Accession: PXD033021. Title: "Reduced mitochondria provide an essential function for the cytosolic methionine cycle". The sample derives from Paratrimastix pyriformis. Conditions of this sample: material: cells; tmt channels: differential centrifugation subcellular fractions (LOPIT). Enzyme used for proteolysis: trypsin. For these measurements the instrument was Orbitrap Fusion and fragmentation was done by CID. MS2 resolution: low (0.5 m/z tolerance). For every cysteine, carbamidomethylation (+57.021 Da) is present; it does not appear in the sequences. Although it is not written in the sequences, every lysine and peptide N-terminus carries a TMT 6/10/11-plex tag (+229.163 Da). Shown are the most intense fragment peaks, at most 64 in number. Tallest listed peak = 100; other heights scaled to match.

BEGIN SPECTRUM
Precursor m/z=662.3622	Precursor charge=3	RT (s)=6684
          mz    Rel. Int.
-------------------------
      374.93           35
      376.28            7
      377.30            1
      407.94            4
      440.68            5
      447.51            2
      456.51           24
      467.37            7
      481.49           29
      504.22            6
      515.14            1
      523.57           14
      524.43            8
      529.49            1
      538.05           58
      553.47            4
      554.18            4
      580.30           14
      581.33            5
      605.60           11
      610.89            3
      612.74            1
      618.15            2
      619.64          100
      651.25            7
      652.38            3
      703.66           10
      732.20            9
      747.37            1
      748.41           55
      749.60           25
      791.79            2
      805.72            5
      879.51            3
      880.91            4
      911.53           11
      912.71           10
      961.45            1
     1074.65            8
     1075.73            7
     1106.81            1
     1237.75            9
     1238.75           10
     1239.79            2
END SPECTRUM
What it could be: {"FHDANFIYPAGFK": 0.99}
Elemental formula: C91[13C]8H139N19[15N]2O22 | Monoisotopic mass: 1984.0613 Da | Error: +1.8 ppm | Explained intensity: 81% | Backbone bonds with an ion: 8 of 12 | Species: Paratrimastix pyriformis | Precursor neutral mass: 1984.065 Da
Labelled peaks: y5²⁺ 374.93; y1 376.28; b5²⁺ 407.94; y6²⁺ 456.51; b6²⁺ 481.49; y2 523.57; b7²⁺ 538.05; y3 580.30; y3+i 581.33; b8²⁺ 619.64; y4 651.25; y4+i 652.38; b10²⁺ 703.66; b11²⁺ 732.20; y5 748.41; y5+i 749.60; y6 911.53; b6 961.45; b7 1074.65; b8 1237.75